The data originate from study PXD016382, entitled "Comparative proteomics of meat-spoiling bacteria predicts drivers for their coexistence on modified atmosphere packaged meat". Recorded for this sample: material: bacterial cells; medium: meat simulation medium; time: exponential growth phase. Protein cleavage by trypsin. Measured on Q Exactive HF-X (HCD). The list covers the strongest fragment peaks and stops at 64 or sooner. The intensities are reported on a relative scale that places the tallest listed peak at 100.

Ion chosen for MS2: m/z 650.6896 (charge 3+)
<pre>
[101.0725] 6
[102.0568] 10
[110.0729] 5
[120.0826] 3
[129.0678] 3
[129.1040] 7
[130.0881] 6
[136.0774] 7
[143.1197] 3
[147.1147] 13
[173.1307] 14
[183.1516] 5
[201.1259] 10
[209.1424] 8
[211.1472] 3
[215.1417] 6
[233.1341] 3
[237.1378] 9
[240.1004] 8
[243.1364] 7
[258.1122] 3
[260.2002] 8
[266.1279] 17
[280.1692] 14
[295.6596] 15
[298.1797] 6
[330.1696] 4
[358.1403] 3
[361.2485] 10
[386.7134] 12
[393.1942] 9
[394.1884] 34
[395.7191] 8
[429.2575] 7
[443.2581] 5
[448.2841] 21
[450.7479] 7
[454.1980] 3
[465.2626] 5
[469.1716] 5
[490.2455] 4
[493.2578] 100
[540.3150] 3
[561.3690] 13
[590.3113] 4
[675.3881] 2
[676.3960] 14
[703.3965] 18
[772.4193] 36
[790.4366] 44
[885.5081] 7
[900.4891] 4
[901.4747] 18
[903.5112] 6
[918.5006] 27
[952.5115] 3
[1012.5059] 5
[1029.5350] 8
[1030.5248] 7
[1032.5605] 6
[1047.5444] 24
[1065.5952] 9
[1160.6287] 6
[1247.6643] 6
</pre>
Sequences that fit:
1. (+57.02)-AHQVPLSLEQNDLSTLK [0.55]
2. AH(+57.02)QVPLSLEQNDLSTLK [0.35]
These differ only in where the modification sits.
Protein: Phosphoketolase family protein (C122C_1576, A0A9Q3SWF7)
Location: 314-330
Taxon: Leuconostoc gasicomitatum
Precursor neutral mass: 1949.047 Da
Assigned peaks under the best match:
ion	m/z
a1	101.0725
immonium E	102.0568
immonium H	110.0729
b1	129.0678
y1-H2O	129.1040
y1-NH3	130.0881
y1	147.1147
int. LS-CO	173.1307
int. PL-CO	183.1516
int. LS	201.1259
int. PL	211.1472
int. TL	215.1417
int. EQ-H2O	240.1004
int. LE	243.1364
int. EQ	258.1122
y2	260.2002
b2	266.1279
int. PLS-H2O	280.1692
b5^2	295.6596
int. PLS	298.1797
int. SLE	330.1696
int. QND	358.1403
y3	361.2485
b7-H2O^2	386.7134
b3	394.1884
b7^2	395.7191
b8-H2O^2	443.2581
y4	448.2841
y8-H2O^2	450.7479
a4	465.2626
b4	493.2578
y5	561.3690
b5	590.3113
y6	676.3960
b6	703.3965
b7-H2O	772.4193
y7	790.4366
b8-H2O	885.5081
y8-H2O	900.4891
y8-NH3	901.4747
b8	903.5112
y8	918.5006
y9-H2O	1029.5350
y9-NH3	1030.5248
b9	1032.5605
y9	1047.5444
b10	1160.6287
y11	1247.6643